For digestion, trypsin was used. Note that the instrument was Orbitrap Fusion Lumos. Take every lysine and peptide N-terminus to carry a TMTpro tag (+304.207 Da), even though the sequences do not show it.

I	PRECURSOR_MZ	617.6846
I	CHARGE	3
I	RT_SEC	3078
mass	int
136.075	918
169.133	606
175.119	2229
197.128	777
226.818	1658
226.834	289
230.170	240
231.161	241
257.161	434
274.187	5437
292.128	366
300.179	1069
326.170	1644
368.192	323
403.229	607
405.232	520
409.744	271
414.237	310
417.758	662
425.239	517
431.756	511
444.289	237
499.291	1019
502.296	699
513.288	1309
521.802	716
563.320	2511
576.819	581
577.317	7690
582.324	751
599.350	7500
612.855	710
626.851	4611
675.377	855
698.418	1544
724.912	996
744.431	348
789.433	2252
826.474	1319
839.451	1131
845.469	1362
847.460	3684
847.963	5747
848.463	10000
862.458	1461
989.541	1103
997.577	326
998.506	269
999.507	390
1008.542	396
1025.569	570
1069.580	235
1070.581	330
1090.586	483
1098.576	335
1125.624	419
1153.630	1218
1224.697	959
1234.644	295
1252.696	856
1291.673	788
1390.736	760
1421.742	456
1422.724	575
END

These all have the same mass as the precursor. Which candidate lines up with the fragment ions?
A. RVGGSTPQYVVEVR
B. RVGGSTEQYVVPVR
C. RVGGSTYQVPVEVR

C, sequence RVGGSTYQVPVEVR.

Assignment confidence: near certain, 99%
Fragment matches:
Y immonium 136.075
int(VP-CO) 169.133
y1 175.119
int(VP) 197.128
b1²⁺ 231.161
y2-NH3 257.161
y2 274.187
int(YQ) 292.128
y5²⁺ 300.179
int(PVE) 326.170
y3 403.229
y7-NH3²⁺ 405.232
int(VPVE) 425.239
b6²⁺ 431.756
y4 502.296
b7²⁺ 513.288
b8²⁺ 577.317
y5-NH3 582.324
y5 599.350
b9²⁺ 626.851
b10²⁺ 675.377
y6 698.418
b11²⁺ 724.912
b5-NH3 744.431
b12²⁺ 789.433
y7 826.474
y8 989.541
a7 997.577
b7-NH3 1008.542
b7 1025.569
y9 1090.586
a8 1125.624
b8 1153.630
a9 1224.697
y11 1234.644
b9 1252.696
y12 1291.673
y13 1390.736